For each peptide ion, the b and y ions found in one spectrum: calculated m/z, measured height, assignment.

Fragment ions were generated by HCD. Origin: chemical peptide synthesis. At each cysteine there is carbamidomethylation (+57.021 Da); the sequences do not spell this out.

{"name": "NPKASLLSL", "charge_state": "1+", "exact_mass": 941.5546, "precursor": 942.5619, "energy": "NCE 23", "ions": {"340.1979": [9, "b3"],"411.2350": [22, "b4"],"498.2671": [10, "b5"],"611.3511": [39, "b6"],"724.4352": [100, "b7"],"731.4662": [45, "y7"],"811.4672": [45, "b8"],"828.5189": [10, "y8"]}}

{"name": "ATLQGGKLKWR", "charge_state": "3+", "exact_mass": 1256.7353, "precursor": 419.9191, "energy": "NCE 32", "ions": {"173.0921": [29, "b2"],"175.1190": [23, "y1"],"361.1983": [31, "y2"],"365.7398": [6, "y5++"],"394.2505": [8, "y6++"],"422.7612": [92, "y7++"],"486.7905": [75, "y8++"],"489.2932": [50, "y3"],"543.3326": [85, "y9++"],"593.8564": [31, "y10++"],"602.3773": [50, "y4"],"730.4722": [6, "y5"],"787.4937": [17, "y6"],"844.5152": [100, "y7"],"972.5737": [21, "y8"]}}

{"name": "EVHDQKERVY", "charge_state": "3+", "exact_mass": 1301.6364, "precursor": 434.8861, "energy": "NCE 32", "ions": {"182.0812": [32, "y1"],"281.1496": [6, "y2"],"366.1772": [11, "b3"],"369.1825": [9, "b6++"],"411.7271": [9, "y6++"],"437.2507": [33, "y3"],"469.2405": [6, "y7++"],"481.2041": [17, "b4"],"537.7700": [57, "y8++"],"561.2885": [8, "b9++"],"566.2933": [100, "y4"],"694.3882": [25, "y5"],"822.4468": [23, "y6"],"937.4738": [27, "y7"]}}

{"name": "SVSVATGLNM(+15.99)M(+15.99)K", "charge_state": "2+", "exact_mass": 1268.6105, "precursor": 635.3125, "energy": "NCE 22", "ions": {"147.1128": [6, "y1"],"187.1077": [81, "b2"],"274.1397": [39, "b3"],"294.1482": [7, "y2"],"373.2082": [24, "b4"],"413.6935": [6, "y7++"],"441.1836": [13, "y3"],"444.2453": [31, "b5"],"449.2121": [22, "y8++"],"498.7463": [15, "y9++"],"542.2623": [100, "y10++"],"545.2930": [13, "b6"],"555.2265": [39, "y4"],"591.7965": [1, "y11++"],"602.3144": [4, "b7"],"668.3106": [18, "y5"],"715.3985": [4, "b8"],"725.3320": [72, "y6"],"826.3798": [79, "y7"],"829.4414": [1, "b9"],"897.4169": [85, "y8"],"996.4853": [13, "y9"],"1083.5173": [42, "y10"],"1123.5122": [1, "b11"]}}

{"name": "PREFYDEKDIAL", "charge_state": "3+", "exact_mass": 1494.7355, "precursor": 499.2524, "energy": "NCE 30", "ions": {"132.1019": [99, "y1"],"203.1390": [24, "y2"],"254.1611": [9, "b2"],"265.6397": [5, "b4++"],"347.1714": [2, "b5++"],"383.2037": [8, "b3"],"404.6848": [14, "b6++"],"469.2061": [3, "b7++"],"530.2722": [38, "b4"],"533.2536": [9, "b8++"],"559.3450": [5, "y5"],"590.7671": [100, "b9++"],"647.3091": [47, "b10++"],"682.8277": [34, "b11++"],"688.3876": [5, "y6"],"693.3355": [18, "b5"],"803.4146": [9, "y7"],"808.3624": [33, "b6"],"937.4050": [23, "b7"],"1065.5000": [4, "b8"],"1180.5270": [7, "b9"]}}

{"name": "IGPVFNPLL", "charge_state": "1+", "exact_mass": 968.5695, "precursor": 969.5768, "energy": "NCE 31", "ions": {"245.1860": [16, "y2"],"268.1656": [15, "b3"],"342.2387": [100, "y3"],"367.2340": [25, "b4"],"456.2816": [42, "y4"],"514.3024": [22, "b5"],"603.3501": [5, "y5"],"628.3453": [40, "b6"],"725.3981": [18, "b7"],"799.4713": [27, "y7"],"838.4822": [16, "b8"],"856.4927": [4, "y8"]}}

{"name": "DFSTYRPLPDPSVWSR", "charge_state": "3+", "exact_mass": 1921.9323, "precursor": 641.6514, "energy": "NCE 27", "ions": {"175.1190": [2, "y1"],"262.1510": [1, "y2"],"263.1026": [22, "b2"],"350.1347": [4, "b3"],"366.1954": [26, "y6++"],"448.2303": [9, "y3"],"472.2352": [12, "y8++"],"490.7455": [2, "b8++"],"547.2987": [5, "y4"],"634.3307": [8, "y5"],"655.3542": [5, "y11++"],"731.3835": [49, "y6"],"736.8859": [17, "y12++"],"770.3468": [3, "b6"],"787.4097": [24, "y13++"],"830.9257": [100, "y14++"],"846.4105": [5, "y7"],"943.4632": [8, "y8"],"980.4836": [11, "b8"],"1153.6000": [2, "y10"],"1192.5634": [7, "b10"]}}

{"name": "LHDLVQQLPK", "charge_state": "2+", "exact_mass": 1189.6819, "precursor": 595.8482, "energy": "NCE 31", "ions": {"147.1128": [7, "y1"],"244.1656": [79, "y2"],"251.1503": [91, "b2"],"353.6978": [3, "b6++"],"357.2496": [10, "y3"],"366.1772": [36, "b3"],"417.7271": [5, "b7++"],"479.2613": [14, "b4"],"485.3082": [6, "y4"],"539.3062": [100, "y9++"],"578.3297": [31, "b5"],"613.3668": [12, "y5"],"706.3882": [10, "b6"],"712.4352": [17, "y6"],"825.5193": [22, "y7"],"834.4468": [31, "b7"],"940.5462": [89, "y8"],"947.5309": [18, "b8"],"1077.6051": [3, "y9"]}}